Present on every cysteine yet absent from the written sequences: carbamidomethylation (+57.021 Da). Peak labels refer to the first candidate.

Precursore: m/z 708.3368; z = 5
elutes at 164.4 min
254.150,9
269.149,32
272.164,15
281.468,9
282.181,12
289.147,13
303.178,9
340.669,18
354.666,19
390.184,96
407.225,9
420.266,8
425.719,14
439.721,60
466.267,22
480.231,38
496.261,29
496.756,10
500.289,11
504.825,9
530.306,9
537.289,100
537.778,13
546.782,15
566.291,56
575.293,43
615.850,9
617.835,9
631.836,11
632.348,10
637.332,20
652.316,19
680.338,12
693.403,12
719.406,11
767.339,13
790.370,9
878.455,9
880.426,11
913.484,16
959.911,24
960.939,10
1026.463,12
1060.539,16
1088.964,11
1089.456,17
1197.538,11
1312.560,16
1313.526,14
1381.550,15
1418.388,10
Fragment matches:
y2 303.18
y4 537.29
y4++ 269.15
y5 652.32
y6 767.34
y7 880.43
y10 1197.54
y11 1312.56
y19++ 1088.96
b4 480.23
b5++ 289.15
b6++ 354.67
b7++ 390.18
b8++ 439.72
b9++ 496.26
b10++ 546.78
b11++ 575.29
b12++ 631.84
b10-H2O++ 537.78
b11-H2O++ 566.29
y19++ isotope 1089.46
Rank 1: RDAHPMAVLTGLVGAMSAFYHDAMDIDDPHQR
Conf.: 99%
Next best: none
PTMs: none; Monoisotopic mass: 3536.6388 Da; Cleavages seen: 17 of 31; Protein: Citrate synthase (gltA, Q1LKG8); Residues: 131-162; Observed mass: 3536.648 Da; Residues whose order the peaks leave open: R1-H4, G14-H21, A23-D25, P29-H30, Q31-R32

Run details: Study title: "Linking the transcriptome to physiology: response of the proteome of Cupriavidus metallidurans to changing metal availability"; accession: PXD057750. Species of origin: Cupriavidus metallidurans CH34. Sample conditions: medium: Tris-buffered mineral salt medium with sodium gluconate. The enzyme used for digestion was trypsin. The measurements used Orbitrap Exploris 480 as the mass spectrometer and HCD for fragmentation.